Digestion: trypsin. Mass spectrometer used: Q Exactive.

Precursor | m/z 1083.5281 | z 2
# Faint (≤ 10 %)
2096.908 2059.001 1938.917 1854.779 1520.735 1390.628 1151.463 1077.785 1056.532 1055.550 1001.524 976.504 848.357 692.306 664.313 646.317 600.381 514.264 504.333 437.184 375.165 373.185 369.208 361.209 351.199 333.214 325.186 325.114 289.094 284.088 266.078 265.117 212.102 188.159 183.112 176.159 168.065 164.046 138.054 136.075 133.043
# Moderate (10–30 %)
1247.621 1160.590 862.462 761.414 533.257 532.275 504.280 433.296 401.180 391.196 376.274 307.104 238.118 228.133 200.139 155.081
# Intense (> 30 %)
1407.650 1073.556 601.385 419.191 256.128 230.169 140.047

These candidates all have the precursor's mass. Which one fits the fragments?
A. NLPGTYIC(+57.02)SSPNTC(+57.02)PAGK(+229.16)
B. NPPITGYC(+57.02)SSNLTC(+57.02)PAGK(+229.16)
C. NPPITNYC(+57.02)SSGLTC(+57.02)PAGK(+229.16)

The answer is A. Matched b and y ions by option: 16 for A, 7 for B and 7 for C.

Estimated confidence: 99%
Matched peaks:
601.385 y4
1073.556 y8
230.169 intact tag
256.128 internal PGT
1407.650 y11
419.191 internal PGTY
761.414 y5
200.139 a2
433.296 y2
1247.621 y10
1160.590 y9
238.118 internal PGT-H2O
376.274 y1
862.462 y6
532.275 internal PGTYI
228.133 b2
155.081 internal PG
1520.735 y12
504.333 y3
976.504 y7
212.102 internal PN
136.075 imm Y
1055.550 y8-H2O
265.117 internal TY
646.317 b6
325.186 b3
1056.532 y8-NH3
133.043 imm C(cam)
692.306 internal PGTYIC(+57.02)
1938.917 y16
1390.628 y11-NH3
437.184 internal YIC(+57.02)